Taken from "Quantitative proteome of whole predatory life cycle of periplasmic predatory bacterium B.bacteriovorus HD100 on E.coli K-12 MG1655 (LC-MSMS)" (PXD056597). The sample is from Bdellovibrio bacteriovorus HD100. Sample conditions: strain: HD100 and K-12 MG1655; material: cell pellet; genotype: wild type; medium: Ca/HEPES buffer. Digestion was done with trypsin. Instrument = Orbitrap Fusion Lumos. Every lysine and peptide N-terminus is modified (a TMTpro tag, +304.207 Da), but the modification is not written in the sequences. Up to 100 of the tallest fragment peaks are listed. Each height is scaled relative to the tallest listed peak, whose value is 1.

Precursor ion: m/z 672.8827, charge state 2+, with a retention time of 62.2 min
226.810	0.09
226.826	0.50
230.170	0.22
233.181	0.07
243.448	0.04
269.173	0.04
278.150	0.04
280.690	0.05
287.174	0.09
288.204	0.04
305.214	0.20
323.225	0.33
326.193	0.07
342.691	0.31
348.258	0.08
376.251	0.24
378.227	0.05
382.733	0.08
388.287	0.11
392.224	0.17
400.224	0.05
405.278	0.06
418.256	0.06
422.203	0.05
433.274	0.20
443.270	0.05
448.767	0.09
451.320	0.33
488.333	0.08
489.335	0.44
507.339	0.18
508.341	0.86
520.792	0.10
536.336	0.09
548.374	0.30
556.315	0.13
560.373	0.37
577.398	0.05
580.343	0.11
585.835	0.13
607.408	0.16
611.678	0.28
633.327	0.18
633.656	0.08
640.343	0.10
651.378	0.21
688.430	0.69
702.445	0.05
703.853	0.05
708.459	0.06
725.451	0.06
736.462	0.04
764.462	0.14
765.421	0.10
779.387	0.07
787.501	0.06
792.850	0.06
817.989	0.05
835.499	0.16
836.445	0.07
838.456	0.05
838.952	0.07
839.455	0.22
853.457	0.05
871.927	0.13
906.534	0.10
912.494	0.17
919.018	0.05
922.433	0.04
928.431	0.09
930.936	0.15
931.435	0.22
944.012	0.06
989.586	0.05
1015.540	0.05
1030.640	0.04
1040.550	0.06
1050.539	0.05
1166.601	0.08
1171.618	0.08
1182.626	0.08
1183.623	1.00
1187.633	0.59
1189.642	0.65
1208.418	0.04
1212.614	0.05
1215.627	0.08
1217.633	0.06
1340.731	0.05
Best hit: QFALAATYR
Assignment confidence: probable, 90%
Chemical formula: C56[13C]7H98N14[15N]2O16
Theoretical neutral mass: 1343.7522 Da
Mass error: -1.0 ppm
Bonds covered: 6 of 8
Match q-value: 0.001
Protein: Outer membrane beta-barrel domain-containing protein (Bd3601, Q6MHE8)
Residues: 188-196
Organism: Bdellovibrio bacteriovorus
Observed mass: 1343.751 Da
Order not shown by the fragments: T7-R9
Fragment matches: intact tag = 305.214 | a1 = 405.278 | y3-NH3 = 422.203 | b1 = 433.274 | b2 = 580.343 | b3 = 651.378 | a4 = 736.462 | b4 = 764.462 | y7 = 765.421 | b5 = 835.499 | b6 = 906.534 | y8 = 912.494